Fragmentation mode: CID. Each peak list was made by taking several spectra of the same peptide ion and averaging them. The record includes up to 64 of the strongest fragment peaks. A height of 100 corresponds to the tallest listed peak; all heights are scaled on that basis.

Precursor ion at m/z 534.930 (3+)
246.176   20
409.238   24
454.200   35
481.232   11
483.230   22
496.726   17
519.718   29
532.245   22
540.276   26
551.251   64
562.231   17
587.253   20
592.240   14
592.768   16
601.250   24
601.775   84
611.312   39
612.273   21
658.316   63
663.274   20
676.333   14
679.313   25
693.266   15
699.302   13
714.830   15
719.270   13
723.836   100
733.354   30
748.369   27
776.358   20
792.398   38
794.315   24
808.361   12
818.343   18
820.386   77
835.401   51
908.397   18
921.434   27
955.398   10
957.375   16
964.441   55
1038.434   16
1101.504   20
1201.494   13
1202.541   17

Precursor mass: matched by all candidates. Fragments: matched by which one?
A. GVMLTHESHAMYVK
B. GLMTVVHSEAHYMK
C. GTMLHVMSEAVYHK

A, peptide GVMLTHESHAMYVK. Matched b and y ions stand at 15 for A, 2 for B and 3 for C.

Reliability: firm, 99%
Peak annotations: 246.176: y_2 | 409.238: y_3 | 481.232: int(LTHE) | 483.230: int(MLTH) | 496.726: b_9 2+ | 532.245: b_10 2+ | 540.276: y_4 | 551.251: y_9 2+ | 592.768: y_10-H2O 2+ | 601.775: y_10 2+ | 611.312: y_5 | 658.316: y_11 2+ | 714.830: y_12-H2O 2+ | 723.836: y_12 2+ | 748.369: y_6 | 835.401: y_7 | 964.441: y_8 | 1101.504: y_9 | 1202.541: y_10